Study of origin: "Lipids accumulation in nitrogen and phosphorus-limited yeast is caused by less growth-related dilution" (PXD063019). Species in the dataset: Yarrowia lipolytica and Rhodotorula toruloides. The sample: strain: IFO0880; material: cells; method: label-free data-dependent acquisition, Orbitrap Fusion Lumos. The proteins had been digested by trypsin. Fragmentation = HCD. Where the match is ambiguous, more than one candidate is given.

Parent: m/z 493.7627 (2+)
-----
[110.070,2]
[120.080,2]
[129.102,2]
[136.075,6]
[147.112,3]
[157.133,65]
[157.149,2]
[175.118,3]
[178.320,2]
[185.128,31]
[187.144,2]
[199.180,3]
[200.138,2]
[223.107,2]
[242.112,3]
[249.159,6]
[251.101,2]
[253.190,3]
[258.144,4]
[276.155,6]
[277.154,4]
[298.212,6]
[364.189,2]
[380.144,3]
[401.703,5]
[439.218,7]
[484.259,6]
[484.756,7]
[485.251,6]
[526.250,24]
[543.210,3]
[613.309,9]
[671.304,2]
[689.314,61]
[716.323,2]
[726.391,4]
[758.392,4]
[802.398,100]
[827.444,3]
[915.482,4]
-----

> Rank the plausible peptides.
ALLYSYEK - almost certain, 99%

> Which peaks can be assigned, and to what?
147.112: y1 +K; 276.155: y2 +E; 439.218: y3 +Y; 526.250: y4 +S; 689.314: y5 +Y; 802.398: y6 +L; 401.703: y6 2+; 915.482: y7 +L; 185.128: b2 +AL; 298.212: b3 +L; 129.102: y1-H2O; 258.144: y2-H2O; 671.304: y5-H2O; 157.133: a2; 484.756: precursor-H2O 2+; 485.251: precursor-NH3 2+; 223.107: internal-YS-CO; 249.159: internal-LY-CO; 251.101: internal-YS; 277.154: internal-LY; 364.189: internal-LYS; 380.144: internal-SYE; 543.210: internal-YSYE; 136.075: imm. Y

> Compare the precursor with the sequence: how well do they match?
Theoretical m/z = 493.7633, thus error = -1.2 ppm.

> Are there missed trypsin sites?
Zero.

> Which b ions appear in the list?
b2 and b3.

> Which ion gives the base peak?
m/z 802.398 is assigned as y6, that is, the last 6 residues (LYSYEK), charge 1+.